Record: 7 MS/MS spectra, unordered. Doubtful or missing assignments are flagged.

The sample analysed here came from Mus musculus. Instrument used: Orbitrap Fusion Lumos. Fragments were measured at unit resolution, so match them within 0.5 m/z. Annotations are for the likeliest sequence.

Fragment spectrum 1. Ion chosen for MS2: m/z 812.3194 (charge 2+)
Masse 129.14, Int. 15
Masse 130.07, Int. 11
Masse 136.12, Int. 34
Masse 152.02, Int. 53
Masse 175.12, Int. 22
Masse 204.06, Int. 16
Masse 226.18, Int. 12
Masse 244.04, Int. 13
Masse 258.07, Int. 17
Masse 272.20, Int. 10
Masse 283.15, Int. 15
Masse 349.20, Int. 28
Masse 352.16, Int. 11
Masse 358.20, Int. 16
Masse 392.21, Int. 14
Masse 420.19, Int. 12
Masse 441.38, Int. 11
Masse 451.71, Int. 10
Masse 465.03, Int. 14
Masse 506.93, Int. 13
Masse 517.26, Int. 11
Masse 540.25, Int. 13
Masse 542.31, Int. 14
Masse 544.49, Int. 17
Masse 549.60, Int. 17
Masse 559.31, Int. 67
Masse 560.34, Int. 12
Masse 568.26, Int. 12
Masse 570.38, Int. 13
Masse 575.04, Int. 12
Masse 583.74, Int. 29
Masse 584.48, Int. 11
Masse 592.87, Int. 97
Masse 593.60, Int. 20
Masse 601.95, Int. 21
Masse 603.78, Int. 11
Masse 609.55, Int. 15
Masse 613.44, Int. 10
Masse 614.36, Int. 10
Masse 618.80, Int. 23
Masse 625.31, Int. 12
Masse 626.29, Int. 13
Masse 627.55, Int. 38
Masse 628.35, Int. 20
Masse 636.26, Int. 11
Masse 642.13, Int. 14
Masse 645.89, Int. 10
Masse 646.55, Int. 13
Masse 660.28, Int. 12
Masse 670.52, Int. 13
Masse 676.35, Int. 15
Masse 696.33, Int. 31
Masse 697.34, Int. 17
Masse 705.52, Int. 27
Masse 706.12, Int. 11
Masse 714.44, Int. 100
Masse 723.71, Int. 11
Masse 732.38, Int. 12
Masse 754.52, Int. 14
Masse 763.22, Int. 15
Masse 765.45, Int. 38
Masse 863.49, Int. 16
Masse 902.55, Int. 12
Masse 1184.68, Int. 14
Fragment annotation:
mz,ion
349.20,y3
559.31,y5
863.49,y7
542.31,y5-NH3
765.45,y7-H3PO4
902.55,y8-H3PO4
544.49,y10-H3PO4 2+
1184.68,y11-H3PO4
592.87,y11-H3PO4 2+
244.04,b3-H3PO4
175.12,b2 or y1
676.35,b13-H3PO4 2+ or y12-H3PO4 2+
560.34,y5 isotope
First choice: SSS[Phospho]PGQHHS[Phospho]PLSSR
ID confidence: medium
Competing matches: SS[Phospho]SPGQHHS[Phospho]PLSSR (very low); S[Phospho]SSPGQHHS[Phospho]PLSSR (very low)
Same sequence; the site is what is uncertain.

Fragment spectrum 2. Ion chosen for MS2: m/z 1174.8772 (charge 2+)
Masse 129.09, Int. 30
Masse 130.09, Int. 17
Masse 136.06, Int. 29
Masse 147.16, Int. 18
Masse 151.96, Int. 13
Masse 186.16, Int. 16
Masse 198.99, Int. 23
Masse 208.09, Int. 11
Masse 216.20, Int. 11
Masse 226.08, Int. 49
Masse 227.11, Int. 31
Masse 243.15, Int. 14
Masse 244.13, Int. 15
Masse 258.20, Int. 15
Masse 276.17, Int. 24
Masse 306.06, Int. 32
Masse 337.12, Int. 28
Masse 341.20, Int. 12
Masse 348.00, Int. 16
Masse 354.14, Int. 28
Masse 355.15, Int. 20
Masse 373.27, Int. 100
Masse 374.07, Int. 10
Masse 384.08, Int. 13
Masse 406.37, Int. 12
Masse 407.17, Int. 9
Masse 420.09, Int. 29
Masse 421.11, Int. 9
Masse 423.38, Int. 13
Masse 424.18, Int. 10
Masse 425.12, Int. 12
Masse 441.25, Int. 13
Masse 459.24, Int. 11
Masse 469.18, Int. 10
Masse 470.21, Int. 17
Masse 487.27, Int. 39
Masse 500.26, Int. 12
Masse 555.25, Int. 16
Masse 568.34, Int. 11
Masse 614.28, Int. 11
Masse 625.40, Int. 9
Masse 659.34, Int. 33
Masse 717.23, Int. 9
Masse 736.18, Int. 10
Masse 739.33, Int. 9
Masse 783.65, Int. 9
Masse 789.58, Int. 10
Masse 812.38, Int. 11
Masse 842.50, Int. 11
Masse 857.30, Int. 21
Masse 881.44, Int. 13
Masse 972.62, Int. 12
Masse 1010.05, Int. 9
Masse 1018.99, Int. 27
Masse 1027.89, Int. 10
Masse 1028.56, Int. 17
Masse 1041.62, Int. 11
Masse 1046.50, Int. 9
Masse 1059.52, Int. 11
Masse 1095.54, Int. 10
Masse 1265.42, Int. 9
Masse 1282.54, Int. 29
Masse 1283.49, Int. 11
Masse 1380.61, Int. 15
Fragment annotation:
mz,ion
147.16,y1
276.17,y2
373.27,y3
487.27,y4
659.34,y6
881.44,y15 2+
244.13,b2
459.24,b4
129.09,y1-H2O
258.20,y2-H2O
470.21,y4-NH3
226.08,b2-H2O
354.14,b3-H2O
441.25,b4-H2O
812.38,b8-H2O
216.20,a2
374.07,y3 isotope
First choice: ENQSEGKGS[Phospho]DS[Phospho]DS[Phospho]EGDNPEK
ID confidence: fairly high
Competing matches: ENQS[Phospho]EGKGS[Phospho]DSDS[Phospho]EGDNPEK (very low)
Same sequence; the site is what is uncertain.
Monoisotopic mass: 2347.7404 Da

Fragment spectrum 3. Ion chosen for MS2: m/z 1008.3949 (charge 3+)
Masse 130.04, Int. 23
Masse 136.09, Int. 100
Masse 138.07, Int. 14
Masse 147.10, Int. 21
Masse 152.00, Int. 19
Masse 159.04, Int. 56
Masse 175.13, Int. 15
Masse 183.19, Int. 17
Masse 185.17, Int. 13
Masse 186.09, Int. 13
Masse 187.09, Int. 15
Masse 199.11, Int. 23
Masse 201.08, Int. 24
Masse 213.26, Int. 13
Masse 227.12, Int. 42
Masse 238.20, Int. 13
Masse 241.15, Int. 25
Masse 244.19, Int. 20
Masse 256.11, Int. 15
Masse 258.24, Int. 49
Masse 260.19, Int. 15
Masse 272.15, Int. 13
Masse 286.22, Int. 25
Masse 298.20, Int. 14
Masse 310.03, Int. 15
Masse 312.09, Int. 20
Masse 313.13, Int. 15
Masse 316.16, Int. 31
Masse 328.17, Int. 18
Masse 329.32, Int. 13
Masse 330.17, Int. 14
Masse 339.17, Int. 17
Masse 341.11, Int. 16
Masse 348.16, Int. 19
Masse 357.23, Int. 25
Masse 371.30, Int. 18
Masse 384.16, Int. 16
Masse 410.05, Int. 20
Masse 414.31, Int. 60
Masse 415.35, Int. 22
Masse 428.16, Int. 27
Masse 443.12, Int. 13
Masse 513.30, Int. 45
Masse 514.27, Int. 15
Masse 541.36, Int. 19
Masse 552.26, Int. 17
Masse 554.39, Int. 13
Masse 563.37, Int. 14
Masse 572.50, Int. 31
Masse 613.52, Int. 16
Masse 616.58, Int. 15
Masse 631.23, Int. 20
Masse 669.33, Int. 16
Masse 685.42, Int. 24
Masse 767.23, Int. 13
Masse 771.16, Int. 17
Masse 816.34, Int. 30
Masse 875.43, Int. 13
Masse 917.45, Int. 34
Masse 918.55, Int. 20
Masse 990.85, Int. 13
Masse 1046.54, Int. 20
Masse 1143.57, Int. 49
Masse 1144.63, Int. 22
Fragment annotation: no ion series assigned
First choice: no reliable match

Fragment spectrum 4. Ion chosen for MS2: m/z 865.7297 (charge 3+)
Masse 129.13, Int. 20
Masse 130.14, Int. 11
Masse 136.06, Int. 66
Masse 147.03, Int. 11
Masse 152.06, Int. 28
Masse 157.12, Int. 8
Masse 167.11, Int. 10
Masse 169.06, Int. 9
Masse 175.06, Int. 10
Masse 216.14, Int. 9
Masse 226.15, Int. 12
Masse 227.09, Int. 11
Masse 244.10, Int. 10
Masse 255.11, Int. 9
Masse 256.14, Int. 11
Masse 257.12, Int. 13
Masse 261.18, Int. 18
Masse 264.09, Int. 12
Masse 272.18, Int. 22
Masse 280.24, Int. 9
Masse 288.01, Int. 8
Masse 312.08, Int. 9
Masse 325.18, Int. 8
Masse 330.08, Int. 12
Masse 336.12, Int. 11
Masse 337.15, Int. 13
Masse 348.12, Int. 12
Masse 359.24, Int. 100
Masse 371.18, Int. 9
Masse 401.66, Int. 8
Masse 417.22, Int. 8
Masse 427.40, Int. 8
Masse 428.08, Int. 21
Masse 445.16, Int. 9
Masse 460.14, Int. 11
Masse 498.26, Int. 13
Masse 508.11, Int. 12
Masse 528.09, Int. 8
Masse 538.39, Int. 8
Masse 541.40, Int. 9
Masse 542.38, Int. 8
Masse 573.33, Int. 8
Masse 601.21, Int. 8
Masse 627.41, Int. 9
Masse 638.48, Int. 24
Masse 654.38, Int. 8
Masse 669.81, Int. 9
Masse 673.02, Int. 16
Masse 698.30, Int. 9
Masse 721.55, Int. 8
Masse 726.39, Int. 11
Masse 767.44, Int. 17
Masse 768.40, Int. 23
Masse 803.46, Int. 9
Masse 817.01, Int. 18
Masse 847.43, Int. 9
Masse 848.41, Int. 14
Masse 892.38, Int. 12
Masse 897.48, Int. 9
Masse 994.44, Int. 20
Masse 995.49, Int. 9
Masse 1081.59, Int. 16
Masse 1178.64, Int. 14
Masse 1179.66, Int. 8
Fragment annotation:
mz,ion
175.06,y1
272.18,y2
498.26,y4
627.41,y5
698.30,y6
897.48,y8
994.44,y9
1081.59,y10
541.40,y10 2+
1178.64,y11
638.48,y12 2+
256.14,b3
255.11,y2-NH3
167.11,b2-H2O
325.18,b4-H2O
726.39,b9-H2O
995.49,y9 isotope
1179.66,y11 isotope
First choice: SPASSGSVAPQPSS[Phospho]PPSPAQAEPEPR
ID confidence: medium
Competing matches: SPASSGSVAPQPS[Phospho]SPPSPAQAEPEPR (very low); S[Phospho]PASSGSVAPQPSSPPSPAQAEPEPR (very low)
Same sequence; the site is what is uncertain.

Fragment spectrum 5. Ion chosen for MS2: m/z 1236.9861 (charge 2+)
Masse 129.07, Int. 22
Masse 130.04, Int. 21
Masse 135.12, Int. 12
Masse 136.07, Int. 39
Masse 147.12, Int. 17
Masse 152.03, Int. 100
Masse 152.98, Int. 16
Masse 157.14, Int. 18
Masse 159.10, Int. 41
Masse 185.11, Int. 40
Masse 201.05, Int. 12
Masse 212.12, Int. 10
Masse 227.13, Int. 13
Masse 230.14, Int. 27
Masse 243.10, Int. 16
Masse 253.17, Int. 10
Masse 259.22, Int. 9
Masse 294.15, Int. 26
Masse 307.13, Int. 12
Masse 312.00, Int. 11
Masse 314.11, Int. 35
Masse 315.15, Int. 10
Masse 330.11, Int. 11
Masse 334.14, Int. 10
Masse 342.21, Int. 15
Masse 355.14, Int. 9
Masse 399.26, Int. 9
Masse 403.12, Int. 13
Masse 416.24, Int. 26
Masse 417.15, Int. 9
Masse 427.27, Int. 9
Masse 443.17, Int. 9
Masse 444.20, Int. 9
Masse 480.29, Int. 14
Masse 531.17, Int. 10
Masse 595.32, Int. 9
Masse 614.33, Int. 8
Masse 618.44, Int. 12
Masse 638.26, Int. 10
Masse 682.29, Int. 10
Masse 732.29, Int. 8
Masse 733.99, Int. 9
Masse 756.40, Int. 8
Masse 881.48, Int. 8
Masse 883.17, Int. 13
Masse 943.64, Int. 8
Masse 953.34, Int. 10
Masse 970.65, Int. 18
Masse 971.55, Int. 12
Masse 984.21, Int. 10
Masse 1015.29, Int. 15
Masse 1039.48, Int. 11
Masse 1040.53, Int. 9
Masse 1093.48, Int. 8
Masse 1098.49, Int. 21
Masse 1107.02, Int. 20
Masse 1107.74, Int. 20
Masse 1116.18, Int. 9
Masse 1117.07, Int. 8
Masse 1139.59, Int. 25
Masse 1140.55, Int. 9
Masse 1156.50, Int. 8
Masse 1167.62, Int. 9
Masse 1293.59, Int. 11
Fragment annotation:
mz,ion
147.12,y1
294.15,y2
480.29,y3
595.32,y4
682.29,y5
883.17,y7
984.21,y8
185.11,b2
314.11,b3
427.27,b4
970.65,b8
129.07,y1-H2O
953.34,b8-NH3
1039.48,b9-H3PO4
1167.62,b10-H3PO4
157.14,a2
399.26,a4
159.10,imm W
971.55,b8 isotope
First choice: IAELEEERS[Phospho]QGS[Phospho]TSNSDWM[Oxidation]K
ID confidence: low
Competing matches: IAELEEERS[Phospho]QGST[Phospho]SNSDWM[Oxidation]K (very low); IAELEEERSQGS[Phospho]T[Phospho]SNSDWM[Oxidation]K (very low); IAELEEERS[Phospho]QGSTS[Phospho]NSDWM[Oxidation]K (very low)
Same sequence; the site is what is uncertain.

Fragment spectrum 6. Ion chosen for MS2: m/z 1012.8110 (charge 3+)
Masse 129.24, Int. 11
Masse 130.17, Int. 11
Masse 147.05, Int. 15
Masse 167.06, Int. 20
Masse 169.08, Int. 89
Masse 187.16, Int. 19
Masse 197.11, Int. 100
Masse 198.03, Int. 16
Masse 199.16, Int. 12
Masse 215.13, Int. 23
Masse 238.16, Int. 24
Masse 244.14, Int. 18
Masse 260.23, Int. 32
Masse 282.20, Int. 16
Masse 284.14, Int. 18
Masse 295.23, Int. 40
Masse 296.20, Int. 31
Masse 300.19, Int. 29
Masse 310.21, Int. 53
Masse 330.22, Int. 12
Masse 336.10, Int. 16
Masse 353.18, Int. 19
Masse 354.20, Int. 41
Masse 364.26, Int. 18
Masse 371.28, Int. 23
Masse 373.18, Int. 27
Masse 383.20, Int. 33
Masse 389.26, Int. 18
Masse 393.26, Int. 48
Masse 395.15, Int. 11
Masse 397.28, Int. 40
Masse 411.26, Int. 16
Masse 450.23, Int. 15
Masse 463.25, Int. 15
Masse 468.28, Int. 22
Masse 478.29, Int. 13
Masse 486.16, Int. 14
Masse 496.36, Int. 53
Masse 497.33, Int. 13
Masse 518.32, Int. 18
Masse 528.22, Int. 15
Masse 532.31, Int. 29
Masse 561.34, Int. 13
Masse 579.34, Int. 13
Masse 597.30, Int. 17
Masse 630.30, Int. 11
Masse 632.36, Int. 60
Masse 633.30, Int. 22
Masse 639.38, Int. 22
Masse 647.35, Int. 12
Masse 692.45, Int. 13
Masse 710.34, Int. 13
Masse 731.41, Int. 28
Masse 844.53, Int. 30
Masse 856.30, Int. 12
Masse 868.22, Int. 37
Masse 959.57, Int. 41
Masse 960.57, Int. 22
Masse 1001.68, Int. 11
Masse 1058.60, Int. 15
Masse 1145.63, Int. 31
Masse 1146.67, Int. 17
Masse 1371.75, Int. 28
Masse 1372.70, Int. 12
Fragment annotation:
mz,ion
147.05,y1
260.23,y2
389.26,y3
518.32,y4
632.36,y5
731.41,y6
844.53,y7
959.57,y8
1058.60,y9
1145.63,y10
1371.75,y12
1001.68,y17 2+
187.16,b2
300.19,b3
397.28,b4
496.36,b5
710.34,b7
129.24,y1-H2O
130.17,y1-NH3
371.28,y3-H2O
169.08,b2-H2O
282.20,b3-H2O
478.29,b5-H2O
692.45,b7-H2O
468.28,a5
497.33,b5 isotope
633.30,y5 isotope
960.57,y8 isotope
1146.67,y10 isotope
1372.70,y12 isotope
First choice: ADLPVITIDPAS[Phospho]PQS[Phospho]PESVDLVNEELK
ID confidence: fairly high
Competing matches: none found
Monoisotopic mass: 3035.4029 Da

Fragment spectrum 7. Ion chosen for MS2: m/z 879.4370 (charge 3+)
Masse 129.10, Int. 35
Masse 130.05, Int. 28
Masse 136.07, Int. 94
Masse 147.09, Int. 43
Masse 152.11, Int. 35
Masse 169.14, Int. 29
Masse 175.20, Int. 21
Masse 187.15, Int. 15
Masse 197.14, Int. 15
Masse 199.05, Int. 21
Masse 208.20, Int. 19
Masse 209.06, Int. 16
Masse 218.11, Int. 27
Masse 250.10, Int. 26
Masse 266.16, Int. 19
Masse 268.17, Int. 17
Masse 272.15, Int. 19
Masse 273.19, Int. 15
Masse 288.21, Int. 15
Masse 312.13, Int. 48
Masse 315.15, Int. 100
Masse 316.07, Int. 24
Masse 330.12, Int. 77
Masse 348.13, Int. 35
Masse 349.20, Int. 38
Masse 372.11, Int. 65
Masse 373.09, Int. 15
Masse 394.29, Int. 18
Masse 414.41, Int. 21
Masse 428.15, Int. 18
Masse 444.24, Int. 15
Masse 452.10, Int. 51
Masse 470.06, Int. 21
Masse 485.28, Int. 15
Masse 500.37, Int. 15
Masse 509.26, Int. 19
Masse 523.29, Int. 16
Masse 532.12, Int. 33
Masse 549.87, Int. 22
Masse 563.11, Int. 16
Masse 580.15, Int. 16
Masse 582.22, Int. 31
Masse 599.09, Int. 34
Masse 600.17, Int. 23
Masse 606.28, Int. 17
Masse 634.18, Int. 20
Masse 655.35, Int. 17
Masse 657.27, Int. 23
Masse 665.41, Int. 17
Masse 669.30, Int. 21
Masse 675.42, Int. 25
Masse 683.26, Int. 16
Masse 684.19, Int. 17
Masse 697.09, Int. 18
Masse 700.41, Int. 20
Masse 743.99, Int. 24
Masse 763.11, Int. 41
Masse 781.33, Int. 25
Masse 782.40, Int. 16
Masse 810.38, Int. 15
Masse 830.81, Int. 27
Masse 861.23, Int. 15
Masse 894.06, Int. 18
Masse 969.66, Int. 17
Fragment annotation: no ion series assigned
First choice: no confident match